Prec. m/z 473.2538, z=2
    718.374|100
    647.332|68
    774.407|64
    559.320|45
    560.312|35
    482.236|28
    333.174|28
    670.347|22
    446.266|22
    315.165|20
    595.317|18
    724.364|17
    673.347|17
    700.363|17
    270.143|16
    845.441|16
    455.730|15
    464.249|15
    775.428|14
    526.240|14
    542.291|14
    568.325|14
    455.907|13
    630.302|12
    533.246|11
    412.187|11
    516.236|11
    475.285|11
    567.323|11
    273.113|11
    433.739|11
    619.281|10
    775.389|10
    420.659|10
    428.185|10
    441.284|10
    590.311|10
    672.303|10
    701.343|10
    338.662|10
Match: QVASNLE[Carbamidomethyl]K, probability 0.70
Neutral mass: 944.493 Da
Fragment matches:
* 315.165 = y2-H2O
* 333.174 = y2
* 446.266 = y3
* 464.249 = precursor-H2O++
* 482.236 = b5-H2O
* 542.291 = y4-H2O
* 560.312 = y4
* 595.317 = b6-H2O
* 630.302 = y5-NH3
* 647.332 = y5
* 700.363 = y6-H2O
* 701.343 = y6-NH3
* 718.374 = y6

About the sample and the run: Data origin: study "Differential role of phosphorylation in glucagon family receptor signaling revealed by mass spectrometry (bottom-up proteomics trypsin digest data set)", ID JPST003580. Sample: Homo sapiens. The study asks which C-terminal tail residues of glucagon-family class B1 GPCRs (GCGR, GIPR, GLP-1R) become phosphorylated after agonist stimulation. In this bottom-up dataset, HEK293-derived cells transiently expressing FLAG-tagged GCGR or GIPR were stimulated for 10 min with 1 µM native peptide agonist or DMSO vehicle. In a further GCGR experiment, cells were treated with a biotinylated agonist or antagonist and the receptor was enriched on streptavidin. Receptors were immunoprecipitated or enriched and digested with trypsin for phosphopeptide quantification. The sample: strain: FreeStyle 293-F; material: cells; treatment: glucagon (1-29); dose: 1 µM; time: 10 min. The protease used was trypsin.